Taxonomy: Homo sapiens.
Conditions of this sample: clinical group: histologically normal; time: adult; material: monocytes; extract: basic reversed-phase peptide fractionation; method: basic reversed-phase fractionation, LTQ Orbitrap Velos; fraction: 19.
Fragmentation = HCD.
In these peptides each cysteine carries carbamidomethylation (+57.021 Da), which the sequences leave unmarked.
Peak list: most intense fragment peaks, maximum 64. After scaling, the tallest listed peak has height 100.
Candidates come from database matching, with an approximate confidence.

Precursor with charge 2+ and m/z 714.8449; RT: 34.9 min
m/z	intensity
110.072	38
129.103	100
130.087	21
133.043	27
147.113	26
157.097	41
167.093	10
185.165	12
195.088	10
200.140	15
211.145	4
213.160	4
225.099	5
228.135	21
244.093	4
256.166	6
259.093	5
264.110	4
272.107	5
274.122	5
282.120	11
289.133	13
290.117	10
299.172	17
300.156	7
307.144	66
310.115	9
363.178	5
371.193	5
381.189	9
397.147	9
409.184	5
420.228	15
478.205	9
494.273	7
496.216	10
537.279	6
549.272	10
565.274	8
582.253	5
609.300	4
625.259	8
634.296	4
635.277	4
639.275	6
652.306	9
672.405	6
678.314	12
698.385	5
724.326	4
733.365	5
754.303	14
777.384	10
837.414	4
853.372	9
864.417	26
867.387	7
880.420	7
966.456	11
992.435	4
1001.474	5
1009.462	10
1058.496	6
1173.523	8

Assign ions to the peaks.
* 147.113 = y_1
* 307.144 = y_2
* 420.228 = y_3
* 549.272 = y_4
* 678.314 = y_5
* 777.384 = y_6
* 864.417 = y_7
* 1001.474 = y_8
* 1058.496 = y_9
* 1173.523 = y_10
* 157.097 = b_1
* 256.166 = b_2
* 371.193 = b_3
* 565.274 = b_5
* 652.306 = b_6
* 880.420 = b_8
* 1009.462 = b_9
* 130.087 = y_1-NH3
* 289.133 = y_2-H2O
* 290.117 = y_2-NH3
* 634.296 = b_6-H2O
* 733.365 = b_7-H2O
* 129.103 = a_1
* 537.279 = a_5
* 167.093 = internal GH-CO
* 195.088 = internal GH
* 225.099 = internal HS
* 259.093 = internal EE
* 264.110 = internal GHS-H2O
* 274.122 = internal LC
* 282.120 = internal GHS
* 310.115 = internal DGH
* 381.189 = internal GHSV
* 397.147 = internal DGHS
* 409.184 = internal VDGH
* 110.072 = imm H
* 133.043 = imm C(cam)

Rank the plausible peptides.
(+43.01)-IVDGHSVEELCK (99%)

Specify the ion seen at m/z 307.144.
m/z 307.144: y_2, the last 2 residues (CK), charge 1+.

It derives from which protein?
Transketolase (TKT, P29401), residues 215 to 226.

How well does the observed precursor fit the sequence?
The calculated m/z equals 714.8430; accordingly, the error equals +2.6 ppm.